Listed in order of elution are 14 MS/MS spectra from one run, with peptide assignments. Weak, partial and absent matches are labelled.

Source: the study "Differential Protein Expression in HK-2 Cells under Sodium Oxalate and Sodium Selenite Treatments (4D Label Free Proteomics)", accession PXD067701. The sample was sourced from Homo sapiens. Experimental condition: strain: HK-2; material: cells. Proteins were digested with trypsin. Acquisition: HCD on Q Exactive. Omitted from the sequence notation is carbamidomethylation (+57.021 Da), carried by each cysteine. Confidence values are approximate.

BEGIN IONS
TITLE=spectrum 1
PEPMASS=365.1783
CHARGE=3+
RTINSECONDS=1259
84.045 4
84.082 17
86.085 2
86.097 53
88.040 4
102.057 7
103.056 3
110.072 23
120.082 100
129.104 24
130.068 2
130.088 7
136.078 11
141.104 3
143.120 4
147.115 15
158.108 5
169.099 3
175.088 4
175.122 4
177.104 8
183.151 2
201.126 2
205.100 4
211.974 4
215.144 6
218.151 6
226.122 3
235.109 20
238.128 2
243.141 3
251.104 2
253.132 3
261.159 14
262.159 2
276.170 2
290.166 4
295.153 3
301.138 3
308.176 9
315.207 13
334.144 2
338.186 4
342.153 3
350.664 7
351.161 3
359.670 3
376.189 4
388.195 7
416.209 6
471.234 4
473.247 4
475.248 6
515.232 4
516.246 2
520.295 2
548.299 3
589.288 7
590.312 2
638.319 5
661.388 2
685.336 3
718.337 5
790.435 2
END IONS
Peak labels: [(175.12, "y1 +R"), (338.19, "y2 +Y"), (475.25, "y3 +H"), (238.13, "y3 2+"), (589.29, "y4 +N"), (295.15, "y4 2+"), (718.34, "y5 +E"), (359.67, "y5 2+"), (416.21, "y6 2+ +L"), (376.19, "b3 +DFL"), (350.66, "y5-H2O 2+"), (351.16, "y5-NH3 2+"), (88.04, "a1"), (235.11, "a2"), (84.05, "imm. E-H2O"), (86.10, "imm. L/I"), (102.06, "imm. E"), (110.07, "imm. H"), (120.08, "imm. F"), (136.08, "imm. Y")]
Likeliest peptide: DFLENHYR, leaning

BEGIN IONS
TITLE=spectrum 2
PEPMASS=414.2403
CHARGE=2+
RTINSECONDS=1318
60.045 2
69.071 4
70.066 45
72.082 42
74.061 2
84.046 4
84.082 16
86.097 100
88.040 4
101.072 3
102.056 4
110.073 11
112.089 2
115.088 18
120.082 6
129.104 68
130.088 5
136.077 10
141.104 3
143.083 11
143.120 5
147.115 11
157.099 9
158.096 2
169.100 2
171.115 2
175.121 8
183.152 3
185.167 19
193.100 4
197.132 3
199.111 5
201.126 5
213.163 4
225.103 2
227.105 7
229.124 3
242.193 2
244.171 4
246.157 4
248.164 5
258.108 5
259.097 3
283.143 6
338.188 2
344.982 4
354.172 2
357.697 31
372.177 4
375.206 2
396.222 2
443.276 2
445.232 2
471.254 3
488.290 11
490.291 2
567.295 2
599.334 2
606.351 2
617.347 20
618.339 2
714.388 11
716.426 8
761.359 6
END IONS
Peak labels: [(147.12, "y1 +K"), (248.16, "y2 +T"), (490.29, "y4 +IE"), (714.39, "y6 +SH"), (357.70, "y6 2+"), (201.13, "b2 +LS"), (338.19, "b3 +H"), (129.10, "y1-H2O"), (130.09, "y1-NH3"), (60.05, "imm. S"), (74.06, "imm. T"), (84.05, "imm. E-H2O"), (84.08, "imm. K-NH3"), (86.10, "imm. L/I"), (102.06, "imm. E"), (110.07, "imm. H")]
Likeliest peptide: LSHIETK, tentative

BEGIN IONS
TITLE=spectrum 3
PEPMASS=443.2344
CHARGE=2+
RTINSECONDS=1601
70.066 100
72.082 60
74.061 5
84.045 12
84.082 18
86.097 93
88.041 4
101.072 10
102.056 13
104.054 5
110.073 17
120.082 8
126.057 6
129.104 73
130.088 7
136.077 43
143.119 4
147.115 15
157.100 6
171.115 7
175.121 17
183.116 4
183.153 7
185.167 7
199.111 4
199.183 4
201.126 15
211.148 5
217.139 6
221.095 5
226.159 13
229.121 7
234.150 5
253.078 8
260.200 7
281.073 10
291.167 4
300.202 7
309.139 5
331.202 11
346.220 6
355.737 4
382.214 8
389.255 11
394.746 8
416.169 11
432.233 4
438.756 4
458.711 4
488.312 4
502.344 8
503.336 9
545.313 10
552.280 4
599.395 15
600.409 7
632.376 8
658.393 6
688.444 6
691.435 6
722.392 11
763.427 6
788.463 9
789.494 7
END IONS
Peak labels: [(147.12, "y1 +K"), (234.15, "y2 +S"), (291.17, "y3 +G"), (552.28, "y5 +NF"), (722.39, "y7 +GL"), (221.10, "b2 +YG"), (129.10, "y1-H2O"), (130.09, "y1-NH3"), (84.08, "imm. K-NH3"), (86.10, "imm. L/I"), (120.08, "imm. F"), (136.08, "imm. Y")]
Likeliest peptide: YGLNFGSK, leaning

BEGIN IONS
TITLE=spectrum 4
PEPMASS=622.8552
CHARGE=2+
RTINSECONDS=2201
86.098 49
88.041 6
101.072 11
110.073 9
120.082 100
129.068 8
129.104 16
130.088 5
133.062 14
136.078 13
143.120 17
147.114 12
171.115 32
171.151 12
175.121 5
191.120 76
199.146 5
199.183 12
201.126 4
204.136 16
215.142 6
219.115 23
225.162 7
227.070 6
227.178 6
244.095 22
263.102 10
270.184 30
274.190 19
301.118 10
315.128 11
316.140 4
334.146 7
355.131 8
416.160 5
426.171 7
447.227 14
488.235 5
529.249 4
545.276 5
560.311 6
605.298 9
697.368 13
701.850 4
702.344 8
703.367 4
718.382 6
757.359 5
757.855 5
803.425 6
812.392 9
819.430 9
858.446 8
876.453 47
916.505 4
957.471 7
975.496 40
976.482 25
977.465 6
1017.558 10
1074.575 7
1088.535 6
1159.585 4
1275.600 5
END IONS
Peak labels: [(175.12, "y1 +R"), (274.19, "y2 +V"), (605.30, "y5 +TDD"), (718.38, "y6 +I"), (819.43, "y7 +T"), (876.45, "y8 +G"), (171.12, "b2 +AV"), (270.18, "b3 +V"), (858.45, "y8-H2O"), (143.12, "a2"), (86.10, "imm. L/I"), (88.04, "imm. D")]
Likeliest peptide: AVVVGTITDDVR, confident
Precursor mass error: +15.0 ppm | Explained intensity: 27% | Protein match: Large ribosomal subunit protein eL18 (RPL18, Q07020) | Organism: Homo sapiens

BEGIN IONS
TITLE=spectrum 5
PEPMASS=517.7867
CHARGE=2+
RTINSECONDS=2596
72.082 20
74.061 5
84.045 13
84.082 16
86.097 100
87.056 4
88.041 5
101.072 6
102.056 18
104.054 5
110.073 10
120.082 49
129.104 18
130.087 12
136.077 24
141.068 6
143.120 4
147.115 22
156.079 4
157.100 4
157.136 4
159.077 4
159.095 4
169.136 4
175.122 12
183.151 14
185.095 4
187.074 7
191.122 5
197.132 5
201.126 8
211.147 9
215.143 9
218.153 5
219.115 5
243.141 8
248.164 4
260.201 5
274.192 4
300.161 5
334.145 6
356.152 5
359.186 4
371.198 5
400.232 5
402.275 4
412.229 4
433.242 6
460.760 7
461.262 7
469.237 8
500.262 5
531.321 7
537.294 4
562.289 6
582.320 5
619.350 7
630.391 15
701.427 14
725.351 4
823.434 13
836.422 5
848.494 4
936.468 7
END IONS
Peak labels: [(147.12, "y1 +K"), (218.15, "y2 +A"), (402.28, "y4 +AL"), (531.32, "y5 +E"), (630.39, "y6 +V"), (701.43, "y7 +A"), (848.49, "y8 +F"), (187.07, "b2 +AD"), (334.15, "b3 +F"), (129.10, "y1-H2O"), (130.09, "y1-NH3"), (201.13, "y2-NH3"), (159.08, "a2"), (191.12, "FA-CO internal"), (219.12, "FA internal"), (300.16, "AVE internal"), (371.20, "AVEA internal"), (72.08, "imm. V"), (84.05, "imm. E-H2O"), (84.08, "imm. K-NH3"), (86.10, "imm. L/I"), (88.04, "imm. D"), (102.06, "imm. E"), (120.08, "imm. F")]
Likeliest peptide: ADFAVEALAK, confident
Precursor mass error: +13.9 ppm | Explained intensity: 59%

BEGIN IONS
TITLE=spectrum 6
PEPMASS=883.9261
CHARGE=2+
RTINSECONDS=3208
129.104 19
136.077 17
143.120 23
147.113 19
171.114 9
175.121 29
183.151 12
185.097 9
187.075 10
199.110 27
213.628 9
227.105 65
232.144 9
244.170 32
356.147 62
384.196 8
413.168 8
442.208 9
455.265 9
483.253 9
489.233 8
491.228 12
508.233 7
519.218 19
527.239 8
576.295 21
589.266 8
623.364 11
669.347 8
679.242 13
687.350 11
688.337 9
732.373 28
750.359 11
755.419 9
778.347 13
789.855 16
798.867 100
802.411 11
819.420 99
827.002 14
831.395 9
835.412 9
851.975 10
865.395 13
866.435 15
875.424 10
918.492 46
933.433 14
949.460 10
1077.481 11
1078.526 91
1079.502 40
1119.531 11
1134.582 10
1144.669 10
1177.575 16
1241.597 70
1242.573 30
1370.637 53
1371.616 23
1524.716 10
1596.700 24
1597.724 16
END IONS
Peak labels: [(175.12, "y1 +R"), (576.30, "y4 +NTW"), (732.37, "y6 +GV"), (819.42, "y7 +S"), (918.49, "y8 +V"), (1078.53, "y9 +C"), (1241.60, "y10 +Y"), (1370.64, "y11 +E"), (1596.70, "y13 +PE"), (798.87, "y13 2+"), (171.11, "b2 +GI"), (789.86, "y13-H2O 2+"), (143.12, "a2"), (875.42, "parent-NH3 2+"), (199.11, "PE-CO internal"), (227.11, "PE internal"), (356.15, "PEE internal"), (519.22, "PEEY internal"), (679.24, "PEEYC internal"), (136.08, "imm. Y")]
Likeliest peptide: GIPEEYCVSGVNTWR, confident
Precursor mass error: +16.0 ppm | Explained intensity: 60% | Protein match: Myoferlin (MYOF, Q9NZM1) | Organism: Homo sapiens

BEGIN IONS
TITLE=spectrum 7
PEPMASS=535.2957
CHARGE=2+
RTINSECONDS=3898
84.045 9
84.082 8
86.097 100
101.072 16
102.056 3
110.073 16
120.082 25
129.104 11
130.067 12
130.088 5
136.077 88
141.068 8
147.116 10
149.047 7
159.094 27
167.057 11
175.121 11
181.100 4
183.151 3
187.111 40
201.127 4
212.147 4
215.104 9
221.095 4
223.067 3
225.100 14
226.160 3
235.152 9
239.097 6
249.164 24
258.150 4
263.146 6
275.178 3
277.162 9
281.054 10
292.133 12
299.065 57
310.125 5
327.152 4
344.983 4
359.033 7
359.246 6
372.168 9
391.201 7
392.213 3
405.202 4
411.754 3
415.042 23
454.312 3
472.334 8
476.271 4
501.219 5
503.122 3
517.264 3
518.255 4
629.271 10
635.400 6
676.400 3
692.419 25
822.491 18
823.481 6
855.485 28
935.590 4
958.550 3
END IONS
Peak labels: [(175.12, "y1 +R"), (359.25, "y3 +LA"), (472.33, "y4 +L"), (635.40, "y5 +Y"), (692.42, "y6 +G"), (855.49, "y7 +Y"), (215.10, "b2 +DV"), (187.11, "a2"), (86.10, "imm. L/I"), (136.08, "imm. Y")]
Likeliest peptide: DVYGYLLAR, leaning

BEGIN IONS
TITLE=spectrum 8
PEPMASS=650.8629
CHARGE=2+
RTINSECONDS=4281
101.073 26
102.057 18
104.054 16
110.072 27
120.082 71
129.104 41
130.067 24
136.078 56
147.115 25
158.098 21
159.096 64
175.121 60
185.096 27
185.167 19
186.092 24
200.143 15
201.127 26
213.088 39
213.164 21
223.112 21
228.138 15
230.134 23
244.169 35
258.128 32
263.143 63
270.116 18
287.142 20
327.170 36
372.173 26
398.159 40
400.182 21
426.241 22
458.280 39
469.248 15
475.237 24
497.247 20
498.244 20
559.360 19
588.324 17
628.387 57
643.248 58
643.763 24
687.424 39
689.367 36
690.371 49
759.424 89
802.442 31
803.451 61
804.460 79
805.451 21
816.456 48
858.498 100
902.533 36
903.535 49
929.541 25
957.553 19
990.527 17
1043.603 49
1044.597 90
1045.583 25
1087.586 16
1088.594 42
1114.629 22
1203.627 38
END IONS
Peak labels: [(175.12, "y1 +R"), (559.36, "y5"), (687.42, "y6 +Q"), (816.46, "y7 +E"), (929.54, "y8 +L"), (1043.60, "y9 +N"), (1114.63, "y10 +A"), (258.13, "b2 +WA"), (372.17, "b3 +N"), (159.10, "a1"), (230.13, "a2"), (101.07, "imm. Q"), (102.06, "imm. E")]
Likeliest peptide: WANLEQLSAIR, fairly confident
Precursor mass error: +13.6 ppm | Explained intensity: 20% | Protein match: Spectrin beta chain, non-erythrocytic 1 (SPTBN1, Q01082) | Organism: Homo sapiens

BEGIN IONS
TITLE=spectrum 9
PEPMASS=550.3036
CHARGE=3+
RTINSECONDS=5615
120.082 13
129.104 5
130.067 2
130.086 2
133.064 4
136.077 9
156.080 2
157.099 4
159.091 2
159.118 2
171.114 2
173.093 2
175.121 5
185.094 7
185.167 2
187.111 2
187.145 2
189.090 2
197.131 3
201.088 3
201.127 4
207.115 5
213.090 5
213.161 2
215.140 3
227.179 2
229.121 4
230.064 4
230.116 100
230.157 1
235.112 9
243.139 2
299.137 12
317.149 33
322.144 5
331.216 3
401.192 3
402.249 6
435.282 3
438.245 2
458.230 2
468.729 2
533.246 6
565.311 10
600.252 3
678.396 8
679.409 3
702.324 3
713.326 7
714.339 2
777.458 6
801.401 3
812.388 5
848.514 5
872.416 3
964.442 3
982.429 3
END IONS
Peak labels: [(175.12, "y1 +R"), (331.22, "y3 +GV"), (402.25, "y4 +A"), (565.31, "y5 +Y"), (678.40, "y6 +I"), (777.46, "y7 +V"), (848.51, "y8 +A"), (702.32, "b6"), (801.40, "b7 +V"), (872.42, "b8 +A"), (136.08, "imm. Y")]
Likeliest peptide: MAIEEQVAVIYAGVR, confident
Precursor mass error: +14.3 ppm | Explained intensity: 17% | Protein match: ATP synthase F(1) complex subunit alpha, mitochondrial (ATP5F1A, P25705) | Organism: Homo sapiens

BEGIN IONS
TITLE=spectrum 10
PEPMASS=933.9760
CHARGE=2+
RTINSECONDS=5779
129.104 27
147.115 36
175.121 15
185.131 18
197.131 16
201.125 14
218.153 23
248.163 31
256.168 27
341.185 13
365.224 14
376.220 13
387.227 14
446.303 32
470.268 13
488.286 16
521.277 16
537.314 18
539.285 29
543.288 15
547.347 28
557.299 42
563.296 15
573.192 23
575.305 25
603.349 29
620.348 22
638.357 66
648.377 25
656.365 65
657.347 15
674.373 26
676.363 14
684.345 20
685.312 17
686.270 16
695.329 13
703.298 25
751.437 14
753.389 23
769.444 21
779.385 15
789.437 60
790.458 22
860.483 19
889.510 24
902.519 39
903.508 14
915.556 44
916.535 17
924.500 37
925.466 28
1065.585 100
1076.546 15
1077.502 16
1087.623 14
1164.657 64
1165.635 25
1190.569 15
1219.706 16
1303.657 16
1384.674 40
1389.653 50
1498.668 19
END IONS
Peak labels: [(147.12, "y1 +K"), (248.16, "y2 +T"), (376.22, "y3 +Q"), (603.35, "y5 +NL"), (789.44, "y6 +W"), (902.52, "y7 +I"), (1065.59, "y8 +Y"), (1164.66, "y9 +V"), (703.30, "b7"), (129.10, "y1-H2O"), (573.19, "b6-NH3"), (686.27, "b7-NH3"), (925.47, "parent-NH3 2+")]
Likeliest peptide: SGSEDNLVYIWNLQTK, confident
Precursor mass error: +11.5 ppm | Explained intensity: 30%

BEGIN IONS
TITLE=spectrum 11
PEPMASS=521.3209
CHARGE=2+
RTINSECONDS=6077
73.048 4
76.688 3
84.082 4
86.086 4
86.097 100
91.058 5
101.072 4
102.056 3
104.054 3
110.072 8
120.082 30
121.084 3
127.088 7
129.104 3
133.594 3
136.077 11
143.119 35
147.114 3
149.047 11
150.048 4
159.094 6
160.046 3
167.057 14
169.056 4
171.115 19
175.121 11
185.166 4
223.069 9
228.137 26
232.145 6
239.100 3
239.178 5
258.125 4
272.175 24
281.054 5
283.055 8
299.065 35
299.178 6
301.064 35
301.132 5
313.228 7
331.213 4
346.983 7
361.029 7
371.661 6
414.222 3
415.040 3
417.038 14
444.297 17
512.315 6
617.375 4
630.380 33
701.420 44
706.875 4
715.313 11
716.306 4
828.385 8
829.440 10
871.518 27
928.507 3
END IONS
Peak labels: [(175.12, "y1 +R"), (232.15, "y2 +G"), (331.21, "y3 +V"), (444.30, "y4 +I"), (630.38, "y5 +W"), (701.42, "y6 +A"), (871.52, "y8 +GL"), (171.12, "b2 +GL"), (228.14, "b3 +G"), (143.12, "a2"), (512.32, "parent-H2O 2+"), (258.13, "AW internal"), (86.10, "imm. L/I"), (159.09, "imm. W")]
Likeliest peptide: GLGLAWIVGR, confident
Precursor mass error: +13.6 ppm | Explained intensity: 48% | Protein match: Glutathione S-transferase 3, mitochondrial (MGST3, O14880) | Organism: Homo sapiens

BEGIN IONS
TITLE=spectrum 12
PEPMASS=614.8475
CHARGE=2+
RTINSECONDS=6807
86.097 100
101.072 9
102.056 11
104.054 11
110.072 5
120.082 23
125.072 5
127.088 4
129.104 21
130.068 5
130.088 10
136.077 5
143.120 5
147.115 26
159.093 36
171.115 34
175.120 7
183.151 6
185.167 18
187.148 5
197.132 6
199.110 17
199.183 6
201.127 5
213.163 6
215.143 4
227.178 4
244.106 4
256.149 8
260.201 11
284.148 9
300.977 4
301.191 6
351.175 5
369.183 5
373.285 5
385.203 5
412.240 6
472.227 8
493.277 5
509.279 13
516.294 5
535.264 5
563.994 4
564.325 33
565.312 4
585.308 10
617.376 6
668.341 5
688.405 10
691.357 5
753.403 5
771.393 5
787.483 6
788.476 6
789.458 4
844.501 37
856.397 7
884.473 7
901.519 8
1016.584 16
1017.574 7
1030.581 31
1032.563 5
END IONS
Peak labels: [(147.12, "y1 +K"), (260.20, "y2 +I"), (373.29, "y3 +I"), (688.41, "y5 +WE"), (787.48, "y6 +V"), (844.50, "y7 +G"), (1030.58, "y8 +W"), (564.33, "y9 2+ +P"), (199.11, "b2 +TP"), (856.40, "b7"), (129.10, "y1-H2O"), (130.09, "y1-NH3"), (171.12, "a2"), (199.18, "II-CO internal"), (227.18, "II internal"), (472.23, "GVWE internal"), (86.10, "imm. L/I"), (102.06, "imm. E"), (159.09, "imm. W")]
Likeliest peptide: TPWGVWEIIK, confident
Precursor mass error: +12.4 ppm | Explained intensity: 58% | Protein match: Bifunctional methylenetetrahydrofolate dehydrogenase/cyclohydrolase, mitochondrial (MTHFD2, P13995) | Organism: Homo sapiens

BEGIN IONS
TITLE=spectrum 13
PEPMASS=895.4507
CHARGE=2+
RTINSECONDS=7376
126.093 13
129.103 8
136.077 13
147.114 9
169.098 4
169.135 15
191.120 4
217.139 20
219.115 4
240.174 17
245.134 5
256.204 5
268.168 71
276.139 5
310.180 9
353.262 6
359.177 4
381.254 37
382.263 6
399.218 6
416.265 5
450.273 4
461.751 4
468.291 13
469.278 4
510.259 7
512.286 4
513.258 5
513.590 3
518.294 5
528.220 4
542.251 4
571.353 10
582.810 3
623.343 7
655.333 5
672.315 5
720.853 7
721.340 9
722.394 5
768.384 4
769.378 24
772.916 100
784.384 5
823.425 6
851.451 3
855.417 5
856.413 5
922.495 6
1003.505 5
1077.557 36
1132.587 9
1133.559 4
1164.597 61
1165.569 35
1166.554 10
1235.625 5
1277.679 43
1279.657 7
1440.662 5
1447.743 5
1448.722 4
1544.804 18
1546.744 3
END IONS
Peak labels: [(147.11, "y1 +K"), (571.35, "y5"), (1003.51, "y9"), (129.10, "y1-H2O")]
Likeliest peptide: EGPFNIESVMDPIDVK, doubtful; IHM(ox)RTHCGRGLGGGHK, doubtful
More than one peptide fits the precursor and some of the fragments.

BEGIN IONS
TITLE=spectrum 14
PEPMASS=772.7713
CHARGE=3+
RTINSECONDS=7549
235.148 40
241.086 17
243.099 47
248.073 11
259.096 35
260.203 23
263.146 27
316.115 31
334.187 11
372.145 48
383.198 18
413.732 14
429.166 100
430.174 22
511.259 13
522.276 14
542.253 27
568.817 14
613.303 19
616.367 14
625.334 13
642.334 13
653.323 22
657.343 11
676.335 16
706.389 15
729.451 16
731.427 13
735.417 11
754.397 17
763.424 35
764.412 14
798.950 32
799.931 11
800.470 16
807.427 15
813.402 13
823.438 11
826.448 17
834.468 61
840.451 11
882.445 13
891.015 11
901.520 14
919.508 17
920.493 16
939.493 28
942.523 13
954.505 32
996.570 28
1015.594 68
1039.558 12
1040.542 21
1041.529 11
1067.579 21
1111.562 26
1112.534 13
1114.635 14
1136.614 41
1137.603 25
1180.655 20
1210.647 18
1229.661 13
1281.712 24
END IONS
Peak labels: [(676.34, "y7"), (813.40, "y8 +H"), (1039.56, "y10 +LL"), (1136.61, "y11 +P"), (568.82, "y11 2+"), (642.33, "b5"), (826.45, "b7 +LA"), (413.73, "b7 2+"), (954.51, "b8 +Q"), (1067.58, "b9 +L"), (1180.66, "b10 +L")]
Likeliest peptide: RDEQILAQLLPLLHGNVN(deam)GSK, doubtful; RDEQILAQLLPLLHGN(deam)VNGSK, doubtful
The peaks do not settle the modification site.